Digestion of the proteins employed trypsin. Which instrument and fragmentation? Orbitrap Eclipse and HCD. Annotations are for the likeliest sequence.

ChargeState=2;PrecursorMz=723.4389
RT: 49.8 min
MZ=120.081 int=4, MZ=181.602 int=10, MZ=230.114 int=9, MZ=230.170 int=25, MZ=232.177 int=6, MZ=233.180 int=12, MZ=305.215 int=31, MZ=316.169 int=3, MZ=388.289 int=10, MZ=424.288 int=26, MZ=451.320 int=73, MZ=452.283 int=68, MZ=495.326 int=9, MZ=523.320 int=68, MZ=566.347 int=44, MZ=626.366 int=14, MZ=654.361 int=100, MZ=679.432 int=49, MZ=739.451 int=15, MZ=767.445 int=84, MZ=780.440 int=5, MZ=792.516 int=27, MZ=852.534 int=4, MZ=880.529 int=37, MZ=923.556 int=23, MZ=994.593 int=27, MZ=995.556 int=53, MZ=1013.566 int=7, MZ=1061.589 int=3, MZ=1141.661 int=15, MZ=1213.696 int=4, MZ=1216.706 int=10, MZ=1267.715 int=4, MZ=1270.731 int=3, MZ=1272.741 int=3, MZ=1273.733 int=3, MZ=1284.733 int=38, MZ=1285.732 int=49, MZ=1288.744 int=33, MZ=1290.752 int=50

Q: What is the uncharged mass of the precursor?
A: Multiplying (m/z − 1.00728) by 2 gives a neutral mass of 1444.863 Da.

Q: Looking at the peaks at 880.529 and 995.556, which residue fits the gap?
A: The gap amounts to 115.027; the matching residue is aspartate (D) at residue mass 115.027.

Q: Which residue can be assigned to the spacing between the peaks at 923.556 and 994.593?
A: Delta = 71.037; match: alanine (A) (residue mass 71.037).

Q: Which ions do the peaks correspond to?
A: 451.320 = y1 +K[TMTpro] | 566.347 = y2 +D | 679.432 = y3 +I | 792.516 = y4 +I | 923.556 = y5 +M | 994.593 = y6 +A | 452.283 = b1 +[TMTpro]-F | 523.320 = b2 +A | 654.361 = b3 +M | 767.445 = b4 +I | 880.529 = b5 +I | 995.556 = b6 +D | 424.288 = a1 | 495.326 = a2 | 626.366 = a3 | 739.451 = a4 | 852.534 = a5 | 316.169 = int(AMI) | 120.081 = imm(F) | 305.215 = cleaved tag

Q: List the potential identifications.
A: [TMTpro]-FAMIIDK[TMTpro]
Assignment confidence: 0.99

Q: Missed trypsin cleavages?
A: No.

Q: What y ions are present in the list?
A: y1, y2, y3, y4, y5 and y6.

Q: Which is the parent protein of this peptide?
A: Poly(rC)-binding protein 1 (Pcbp1, P60335), residues 72 to 78; it is shared, with other genes numbering 1.

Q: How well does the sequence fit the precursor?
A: Theoretical m/z 723.4377; mass error +1.6 ppm.